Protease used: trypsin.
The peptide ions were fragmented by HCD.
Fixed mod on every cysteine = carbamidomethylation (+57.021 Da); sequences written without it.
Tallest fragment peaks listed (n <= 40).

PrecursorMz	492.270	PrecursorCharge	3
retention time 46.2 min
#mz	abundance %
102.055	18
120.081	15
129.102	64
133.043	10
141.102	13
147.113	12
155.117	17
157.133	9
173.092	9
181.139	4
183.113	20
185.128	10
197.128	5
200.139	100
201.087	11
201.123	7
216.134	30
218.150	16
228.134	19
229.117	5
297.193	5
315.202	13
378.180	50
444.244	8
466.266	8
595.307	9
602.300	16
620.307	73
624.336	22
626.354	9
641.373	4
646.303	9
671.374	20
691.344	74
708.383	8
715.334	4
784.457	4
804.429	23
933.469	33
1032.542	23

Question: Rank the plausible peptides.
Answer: NLSKVELAEICAK (almost certain)

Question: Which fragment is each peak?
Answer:
m/z 147.113: y(1)
m/z 218.150: y(2)
m/z 378.180: y(3)
m/z 620.307: y(5)
m/z 691.344: y(6)
m/z 804.429: y(7)
m/z 933.469: y(8)
m/z 1032.542: y(9)
m/z 624.336: y(11) 2+
m/z 228.134: b(2)
m/z 671.374: b(6)
m/z 784.457: b(7)
m/z 129.102: y(1)-H2O
m/z 201.123: y(2)-NH3
m/z 602.300: y(5)-H2O
m/z 200.139: a(2)
m/z 157.133: internal-LA-CO
m/z 173.092: internal-AE-CO
m/z 185.128: internal-LA
m/z 201.087: internal-AE
m/z 216.134: internal-SK
m/z 229.117: internal-VE
m/z 297.193: internal-SKV-H2O
m/z 315.202: internal-SKV
m/z 444.244: internal-SKVE
m/z 102.055: E immonium
m/z 133.043: C(cam) immonium

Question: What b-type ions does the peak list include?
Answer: b2, b6 and b7.